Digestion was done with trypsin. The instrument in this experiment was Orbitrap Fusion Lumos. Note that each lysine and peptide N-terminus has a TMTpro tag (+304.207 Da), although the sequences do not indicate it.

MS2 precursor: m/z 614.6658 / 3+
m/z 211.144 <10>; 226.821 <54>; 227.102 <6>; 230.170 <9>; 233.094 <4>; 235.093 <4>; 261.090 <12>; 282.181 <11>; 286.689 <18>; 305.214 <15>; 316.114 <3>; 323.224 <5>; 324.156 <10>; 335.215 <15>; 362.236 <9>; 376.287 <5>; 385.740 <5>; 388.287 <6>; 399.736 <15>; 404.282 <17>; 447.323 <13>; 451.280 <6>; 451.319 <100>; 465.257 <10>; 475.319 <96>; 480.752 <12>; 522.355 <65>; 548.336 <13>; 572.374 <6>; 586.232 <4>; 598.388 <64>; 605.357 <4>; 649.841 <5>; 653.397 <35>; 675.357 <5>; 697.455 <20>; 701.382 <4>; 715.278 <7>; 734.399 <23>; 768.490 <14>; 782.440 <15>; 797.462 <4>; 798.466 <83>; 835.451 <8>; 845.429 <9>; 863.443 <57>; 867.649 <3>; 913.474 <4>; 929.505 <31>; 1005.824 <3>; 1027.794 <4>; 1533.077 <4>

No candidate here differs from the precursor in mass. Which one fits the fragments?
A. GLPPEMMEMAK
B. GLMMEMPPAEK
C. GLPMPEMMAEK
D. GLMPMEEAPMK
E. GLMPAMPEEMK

Choose A, GLPPEMMEMAK. Matches (b and y ions) = 10 for A, 3 for B, 7 for C, 3 for D and 3 for E.

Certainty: 99%
Identified fragments: 211.144 (int(LP)); 227.102 (int(PE)); 233.094 (int(EM-CO)); 261.090 (int(EM)); 305.214 (whole tag); 324.156 (int(PPE)); 362.236 (b1); 447.323 (a2); 451.319 (y1); 475.319 (b2); 522.355 (y2); 572.374 (b3); 586.232 (int(PPEMM)); 653.397 (y3); 715.278 (int(PPEMME)); 782.440 (y4); 798.466 (b5); 913.474 (y5); 929.505 (b6)